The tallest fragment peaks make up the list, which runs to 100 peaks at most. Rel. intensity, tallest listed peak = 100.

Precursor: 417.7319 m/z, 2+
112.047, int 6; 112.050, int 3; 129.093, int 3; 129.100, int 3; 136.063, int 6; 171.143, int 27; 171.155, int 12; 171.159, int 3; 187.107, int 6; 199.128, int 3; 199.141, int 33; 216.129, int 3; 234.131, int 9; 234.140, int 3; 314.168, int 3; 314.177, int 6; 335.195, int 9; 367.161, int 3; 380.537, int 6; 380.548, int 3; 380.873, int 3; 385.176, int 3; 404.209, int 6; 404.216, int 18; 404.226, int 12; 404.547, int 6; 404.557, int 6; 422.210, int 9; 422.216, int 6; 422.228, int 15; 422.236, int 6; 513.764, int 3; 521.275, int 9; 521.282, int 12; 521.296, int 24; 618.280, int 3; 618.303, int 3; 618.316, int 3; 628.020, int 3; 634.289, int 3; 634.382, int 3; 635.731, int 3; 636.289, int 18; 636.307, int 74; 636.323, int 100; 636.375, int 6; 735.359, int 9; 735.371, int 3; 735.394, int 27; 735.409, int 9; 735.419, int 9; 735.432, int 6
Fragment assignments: [(187.107, "internal VS"), (199.141, "b2"), (314.168, "b3"), (335.195, "y3"), (404.216, "y4-H2O"), (422.228, "y4"), (521.296, "y5"), (618.316, "y6-H2O"), (636.323, "y6"), (735.394, "y7")]
Peptide call: VVDVSTSK
P(correct): 0.99
Other contenders: nothing close
Share of listed intensity explained: 42% | Bonds covered: 5 of 7 | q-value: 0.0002 | Species: Chlamydomonas reinhardtii | Precursor neutral mass: 833.449 Da

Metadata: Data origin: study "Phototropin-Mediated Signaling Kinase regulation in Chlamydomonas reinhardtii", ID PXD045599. The sample was taken from Chlamydomonas reinhardtii. Cleavage enzyme: trypsin. Mass spectrometer: TripleTOF 5600.